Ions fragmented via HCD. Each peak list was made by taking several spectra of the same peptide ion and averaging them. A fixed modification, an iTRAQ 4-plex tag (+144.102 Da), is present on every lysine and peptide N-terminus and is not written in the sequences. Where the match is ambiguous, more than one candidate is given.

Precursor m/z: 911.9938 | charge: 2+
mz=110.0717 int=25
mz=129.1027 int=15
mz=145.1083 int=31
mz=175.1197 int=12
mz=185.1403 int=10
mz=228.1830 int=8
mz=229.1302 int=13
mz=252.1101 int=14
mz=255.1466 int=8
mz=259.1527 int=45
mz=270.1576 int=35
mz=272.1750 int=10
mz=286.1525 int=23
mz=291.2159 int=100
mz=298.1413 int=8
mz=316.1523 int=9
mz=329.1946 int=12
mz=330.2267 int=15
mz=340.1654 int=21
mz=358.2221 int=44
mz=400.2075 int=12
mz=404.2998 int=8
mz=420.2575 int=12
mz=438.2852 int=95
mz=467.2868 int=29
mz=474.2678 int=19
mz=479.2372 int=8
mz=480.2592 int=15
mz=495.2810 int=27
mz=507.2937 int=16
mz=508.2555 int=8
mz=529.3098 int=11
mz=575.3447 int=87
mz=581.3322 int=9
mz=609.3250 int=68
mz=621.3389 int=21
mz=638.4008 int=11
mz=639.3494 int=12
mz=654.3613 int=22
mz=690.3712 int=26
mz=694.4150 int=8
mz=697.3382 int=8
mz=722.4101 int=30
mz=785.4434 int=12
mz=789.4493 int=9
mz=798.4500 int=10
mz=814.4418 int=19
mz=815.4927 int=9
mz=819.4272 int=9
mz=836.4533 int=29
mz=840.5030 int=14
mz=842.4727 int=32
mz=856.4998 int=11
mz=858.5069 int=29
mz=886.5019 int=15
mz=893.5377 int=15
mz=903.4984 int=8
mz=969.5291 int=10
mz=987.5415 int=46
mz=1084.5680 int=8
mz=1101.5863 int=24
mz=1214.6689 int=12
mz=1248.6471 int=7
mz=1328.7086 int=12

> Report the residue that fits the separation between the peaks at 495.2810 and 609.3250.
Delta = 114.0440; match: asparagine (N) (residue mass 114.0429).

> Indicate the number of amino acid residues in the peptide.
Residues: 13.

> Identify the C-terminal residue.
Lysine, written K.

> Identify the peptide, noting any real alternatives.
NVHNINPTVDHFK, 0.99

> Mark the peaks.
291.2159 (y1), 438.2852 (y2), 575.3447 (y3), 690.3712 (y4), 987.5415 (y7), 1101.5863 (y8), 1214.6689 (y9), 1328.7086 (y10), 259.1527 (b1), 358.2221 (b2), 495.2810 (b3), 609.3250 (b4), 722.4101 (b5), 836.4533 (b6), 1248.6471 (b10), 969.5291 (y7-H2O), 1084.5680 (y8-NH3), 819.4272 (b6-NH3), 330.2267 (a2), 467.2868 (a3), 581.3322 (a4), 694.4150 (a5), 252.1101 (internal HN), 298.1413 (internal TVD-H2O), 316.1523 (internal TVD), 479.2372 (internal HNIN), 697.3382 (internal PTVDHF), 110.0717 (Imm-H), 145.1083 (tag ion)